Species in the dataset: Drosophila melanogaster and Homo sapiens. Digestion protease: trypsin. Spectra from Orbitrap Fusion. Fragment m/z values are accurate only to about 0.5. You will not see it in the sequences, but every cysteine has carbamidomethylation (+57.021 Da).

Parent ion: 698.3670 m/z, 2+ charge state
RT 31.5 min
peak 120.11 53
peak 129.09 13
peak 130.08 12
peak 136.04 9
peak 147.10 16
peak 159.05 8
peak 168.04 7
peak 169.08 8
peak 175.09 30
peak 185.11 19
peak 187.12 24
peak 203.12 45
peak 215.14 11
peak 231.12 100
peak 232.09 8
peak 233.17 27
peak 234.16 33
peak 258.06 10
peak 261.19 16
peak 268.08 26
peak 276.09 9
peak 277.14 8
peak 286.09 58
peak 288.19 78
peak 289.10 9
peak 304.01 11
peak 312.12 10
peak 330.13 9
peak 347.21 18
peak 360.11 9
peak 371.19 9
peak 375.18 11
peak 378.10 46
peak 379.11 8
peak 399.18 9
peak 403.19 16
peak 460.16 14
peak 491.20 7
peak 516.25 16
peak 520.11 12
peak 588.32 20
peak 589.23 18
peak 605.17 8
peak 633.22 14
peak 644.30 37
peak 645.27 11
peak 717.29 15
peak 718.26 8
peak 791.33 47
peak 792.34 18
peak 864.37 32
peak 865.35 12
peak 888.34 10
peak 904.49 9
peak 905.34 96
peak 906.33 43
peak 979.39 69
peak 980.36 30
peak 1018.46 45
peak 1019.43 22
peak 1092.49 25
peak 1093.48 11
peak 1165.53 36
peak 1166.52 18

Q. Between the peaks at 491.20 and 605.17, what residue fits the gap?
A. The step is 113.97; asparagine (N) has residue mass 114.04 and matches it.

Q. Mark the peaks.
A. {"175.09": "y1 +R", "288.19": "y2 +I", "403.19": "y3 +D", "516.25": "y4 +L", "644.30": "y5 +Q", "791.33": "y6 +F", "905.34": "y7 +N", "1018.46": "y8 +L", "1165.53": "y9 +F", "231.12": "b2 +TE", "378.10": "b3 +F", "491.20": "b4 +L", "605.17": "b5 +N", "888.34": "y7-17", "360.11": "b3-18", "588.32": "b5-17", "203.12": "a2", "120.11": "immonium F", "379.11": "b3 isotope", "645.27": "y5 isotope", "792.34": "y6 isotope", "906.33": "y7 isotope", "1019.43": "y8 isotope", "1166.52": "y9 isotope"}

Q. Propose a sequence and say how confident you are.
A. TEFLNFQLDIR (confidence 0.99)

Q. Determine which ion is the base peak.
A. What appears at m/z 231.12 is b2, namely the first 2 residues (TE), charge 1+.